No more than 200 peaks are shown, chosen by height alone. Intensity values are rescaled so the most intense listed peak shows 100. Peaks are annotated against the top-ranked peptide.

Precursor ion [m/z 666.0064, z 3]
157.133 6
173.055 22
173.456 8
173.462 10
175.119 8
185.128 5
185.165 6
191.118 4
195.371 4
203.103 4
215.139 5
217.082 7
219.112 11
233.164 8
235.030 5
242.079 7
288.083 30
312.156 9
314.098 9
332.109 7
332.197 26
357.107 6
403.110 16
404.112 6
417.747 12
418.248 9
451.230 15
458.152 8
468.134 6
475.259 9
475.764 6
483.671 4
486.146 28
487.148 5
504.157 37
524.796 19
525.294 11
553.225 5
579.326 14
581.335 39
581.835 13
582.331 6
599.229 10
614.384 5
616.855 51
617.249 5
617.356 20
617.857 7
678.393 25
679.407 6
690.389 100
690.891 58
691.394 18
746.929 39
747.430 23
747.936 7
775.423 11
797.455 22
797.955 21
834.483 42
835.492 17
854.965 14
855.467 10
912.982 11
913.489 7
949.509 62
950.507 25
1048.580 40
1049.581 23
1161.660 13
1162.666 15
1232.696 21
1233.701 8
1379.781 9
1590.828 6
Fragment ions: 175.119: y1 +R; 451.230: y3 +FE; 579.326: y4 +K; 678.393: y5 +V; 834.483: y7 +GV; 417.747: y7(2+); 949.509: y8 +D; 475.259: y8(2+); 1048.580: y9 +V; 524.796: y9(2+); 1161.660: y10 +L; 581.335: y10(2+); 1232.696: y11 +A; 616.855: y11(2+); 690.389: y12(2+) +F; 746.929: y13(2+) +L; 797.455: y14(2+) +T; 854.965: y15(2+) +D; 173.055: b2 +GN[+0.9840]; 288.083: b3 +D; 403.110: b4 +D; 504.157: b5 +T; 486.146: b5-H2O; 599.229: b6-H2O; 157.133: AL-CO internal; 185.128: AL internal; 191.118: FA-CO internal; 215.139: TL internal; 217.082: DT internal; 219.112: FA internal; 314.098: DDT-H2O internal; 332.109: DDT internal; 332.197: LFA internal; 404.112: b4 M+1; 418.248: y7(2+) M+1; 475.764: y8(2+) M+1; 487.148: b5-H2O M+1; 525.294: y9(2+) M+1; 581.835: y10(2+) M+1; 582.331: y10(2+) M+2; 617.356: y11(2+) M+1; 617.857: y11(2+) M+2; 690.891: y12(2+) M+1; 691.394: y12(2+) M+2; 747.430: y13(2+) M+1; 747.936: y13(2+) M+2; 797.955: y14(2+) M+1; 835.492: y7 M+1; 855.467: y15(2+) M+1; 950.507: y8 M+1; 1049.581: y9 M+1; 1162.666: y10 M+1; 1233.701: y11 M+1
Putative IDs:
1. GN[+0.9840]DDTLFALVDGVVKFER: good
Chemical formula: C89H138N22O30
Calculated mass: 1994.9949 Da
Mass error: +1.2 ppm
Explained intensity: 88%
Cleavages seen: 14 of 17
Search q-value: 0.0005
Taxon: Enterocloster hominis

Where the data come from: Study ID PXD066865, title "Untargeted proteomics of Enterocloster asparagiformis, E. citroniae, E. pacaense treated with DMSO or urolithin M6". Anaerobic cultures treated 4 h with 50 µM urolithin M6 or DMSO; cells pelleted, PBS-washed, sonicated in Tris/NaCl lysis buffer with protease inhibitors; soluble proteins analysed by untargeted LC-MS/MS on an Orbitrap Fusion. Conditions of this sample: material: cell lysate; treatment: vehicle (DMSO); time: 4 h. Enzyme: trypsin. MS used: Orbitrap Fusion.